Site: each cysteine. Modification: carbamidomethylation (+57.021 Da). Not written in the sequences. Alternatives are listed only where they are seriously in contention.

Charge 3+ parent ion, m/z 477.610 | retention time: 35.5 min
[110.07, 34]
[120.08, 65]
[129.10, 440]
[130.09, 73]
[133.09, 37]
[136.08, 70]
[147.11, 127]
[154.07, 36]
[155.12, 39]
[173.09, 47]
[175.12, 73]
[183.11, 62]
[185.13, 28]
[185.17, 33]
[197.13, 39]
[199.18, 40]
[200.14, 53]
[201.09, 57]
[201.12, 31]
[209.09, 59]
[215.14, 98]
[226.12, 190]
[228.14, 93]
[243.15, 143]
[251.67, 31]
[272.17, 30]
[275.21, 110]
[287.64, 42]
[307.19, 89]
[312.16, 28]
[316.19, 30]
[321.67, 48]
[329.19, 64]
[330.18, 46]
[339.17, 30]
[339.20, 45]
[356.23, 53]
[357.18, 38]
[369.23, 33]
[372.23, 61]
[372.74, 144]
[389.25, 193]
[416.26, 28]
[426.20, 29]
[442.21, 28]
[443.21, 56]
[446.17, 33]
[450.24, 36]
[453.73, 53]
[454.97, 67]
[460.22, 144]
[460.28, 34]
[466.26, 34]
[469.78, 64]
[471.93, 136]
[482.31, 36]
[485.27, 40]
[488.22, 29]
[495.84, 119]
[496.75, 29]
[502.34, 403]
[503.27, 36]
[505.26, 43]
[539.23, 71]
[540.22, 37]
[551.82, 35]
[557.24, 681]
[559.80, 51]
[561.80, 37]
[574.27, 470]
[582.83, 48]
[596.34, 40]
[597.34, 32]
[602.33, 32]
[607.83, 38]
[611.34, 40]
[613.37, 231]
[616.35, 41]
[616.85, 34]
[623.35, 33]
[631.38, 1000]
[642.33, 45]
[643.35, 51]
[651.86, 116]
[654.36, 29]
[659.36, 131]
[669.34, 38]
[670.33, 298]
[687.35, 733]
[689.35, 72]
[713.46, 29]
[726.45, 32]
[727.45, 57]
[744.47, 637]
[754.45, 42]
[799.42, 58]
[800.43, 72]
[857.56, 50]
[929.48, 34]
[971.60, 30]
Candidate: KAEMNILEINKK
Chance of being right: 90%
Formula: C62H111N17O19S | Explained intensity: 74% | From protein: NBPF family member NBPF3 (NBPF3, Q9H094) | Location: 68-79 | Observed mass: 1429.808 Da | Residues the ladder does not order: none
Peak annotations:
y1-18: 129.10
y1-17: 130.09
y1: 147.11
internal AE-28: 173.09
b2-17: 183.11
b2: 200.14
internal AE: 201.09
internal NI: 228.14
internal NK: 243.15
y4^2: 251.67
y2: 275.21
b5^2: 287.64
y5-18^2: 307.19
b3-17: 312.16
y5^2: 316.19
b3: 329.19
internal EIN-18: 339.17
internal INK: 356.23
internal EIN: 357.18
y3-17: 372.23
y6^2: 372.74
y3: 389.25
b4-18: 442.21
internal AEMN: 446.17
b4: 460.22
parent-17^3: 471.93
internal EINK: 485.27
internal EMNI: 488.22
y4: 502.34
y9^2: 551.82
b5-17: 557.24
b5: 574.27
y10-17^2: 607.83
y5-18: 613.37
y5: 631.38
y11-17^2: 643.35
y11^2: 651.86
a6: 659.36
b6-18: 669.34
b6-17: 670.33
b6: 687.35
y6-18: 726.45
y6: 744.47
b7: 800.43
y7: 857.56
b8: 929.48
y8: 971.60

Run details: Sampled organism(s): Homo sapiens. Fragment ions were generated by HCD.